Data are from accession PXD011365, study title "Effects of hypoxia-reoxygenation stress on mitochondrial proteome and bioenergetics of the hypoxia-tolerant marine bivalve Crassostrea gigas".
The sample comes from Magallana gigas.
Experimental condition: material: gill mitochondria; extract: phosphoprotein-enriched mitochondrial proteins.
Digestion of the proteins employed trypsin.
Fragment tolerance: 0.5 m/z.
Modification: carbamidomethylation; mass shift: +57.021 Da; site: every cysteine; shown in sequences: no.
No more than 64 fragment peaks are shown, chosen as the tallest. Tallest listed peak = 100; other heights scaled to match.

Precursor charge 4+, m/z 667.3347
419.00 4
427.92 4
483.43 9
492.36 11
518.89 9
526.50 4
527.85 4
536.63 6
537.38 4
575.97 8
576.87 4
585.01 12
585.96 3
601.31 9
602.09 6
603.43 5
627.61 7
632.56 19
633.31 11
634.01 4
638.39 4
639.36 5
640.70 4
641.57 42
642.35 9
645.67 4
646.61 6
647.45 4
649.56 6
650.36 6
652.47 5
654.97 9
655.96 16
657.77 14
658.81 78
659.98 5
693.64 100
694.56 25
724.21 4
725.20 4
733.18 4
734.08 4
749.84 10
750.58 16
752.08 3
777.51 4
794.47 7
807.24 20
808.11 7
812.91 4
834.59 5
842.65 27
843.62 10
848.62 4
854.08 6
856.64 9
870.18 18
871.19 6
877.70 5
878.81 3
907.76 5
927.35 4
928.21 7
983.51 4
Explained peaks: 657.77 (y11++) | 693.64 (y12++) | 749.84 (y13++) | 807.24 (y14++) | 842.65 (y15++) | 639.36 (b5+) | 983.51 (b8+) | 585.01 (b10++) | 641.57 (b11++) | 492.36 (b8++ or b4-H2O+) | 601.31 (y5-NH3+ or y10++)
Proposed sequence: MHQLENTEANIALEPLLMAEKDR
ID confidence: 99%
Alternative assignments: none close
Modified residues: none
Monoisotopic mass: 2665.3204 Da
Explained intensity: 37%
Cleavages seen: 6 of 22
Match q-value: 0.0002
Neutral mass: 2665.310 Da
Order not shown by the fragments: M1-E5, N6-E8, L13-R23